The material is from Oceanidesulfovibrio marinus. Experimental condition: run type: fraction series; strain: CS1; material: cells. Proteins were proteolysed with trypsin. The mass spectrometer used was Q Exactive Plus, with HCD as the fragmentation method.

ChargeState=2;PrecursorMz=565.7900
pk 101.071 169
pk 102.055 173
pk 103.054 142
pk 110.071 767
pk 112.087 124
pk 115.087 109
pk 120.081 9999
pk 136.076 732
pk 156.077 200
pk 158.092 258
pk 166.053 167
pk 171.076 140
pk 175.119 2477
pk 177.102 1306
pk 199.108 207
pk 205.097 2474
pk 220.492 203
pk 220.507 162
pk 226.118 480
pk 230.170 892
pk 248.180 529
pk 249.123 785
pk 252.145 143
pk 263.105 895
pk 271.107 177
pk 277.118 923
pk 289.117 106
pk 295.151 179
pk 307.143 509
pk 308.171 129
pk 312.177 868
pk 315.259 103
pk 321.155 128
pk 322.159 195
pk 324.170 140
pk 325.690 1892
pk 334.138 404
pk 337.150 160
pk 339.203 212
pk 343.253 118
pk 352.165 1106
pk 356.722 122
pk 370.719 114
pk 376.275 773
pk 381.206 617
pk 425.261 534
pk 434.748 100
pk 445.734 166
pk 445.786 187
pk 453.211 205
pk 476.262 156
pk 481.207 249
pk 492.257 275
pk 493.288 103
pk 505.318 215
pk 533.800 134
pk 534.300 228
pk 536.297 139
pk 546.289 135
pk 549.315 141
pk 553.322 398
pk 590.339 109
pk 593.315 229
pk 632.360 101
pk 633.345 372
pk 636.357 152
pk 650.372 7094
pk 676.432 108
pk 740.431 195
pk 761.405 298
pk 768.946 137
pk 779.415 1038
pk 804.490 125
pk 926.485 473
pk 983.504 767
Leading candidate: FGFEPQLHR, 99%
Modifications: none; Precursor mass error: -1.3 ppm; Cleavages seen: 8 of 8; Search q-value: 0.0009; Neutral mass: 1129.565 Da
Fragment ions: y1 at 175.119, y2 at 312.177, y3 at 425.261, y4 at 553.322, y5 at 650.372, y5 2+ at 325.690, y6 at 779.415, y7 at 926.485, y8 at 983.504, y8 2+ at 492.257, b2 at 205.097, b3 at 352.165, b4 at 481.207, y1-NH3 at 158.092, y2-NH3 at 295.151, y4-NH3 at 536.297, y5-NH3 at 633.345, y6-H2O at 761.405, y6-H2O 2+ at 381.206, a2 at 177.102, a3 at 324.170, a4 at 453.211, internal PQ at 226.118, internal FE-CO at 249.123, internal FE at 277.118, internal GFE at 334.138, internal PQL at 339.203, internal PQLH at 476.262, imm(Q) at 101.071, imm(E) at 102.055, imm(H) at 110.071, imm(R-NH3) at 112.087, imm(F) at 120.081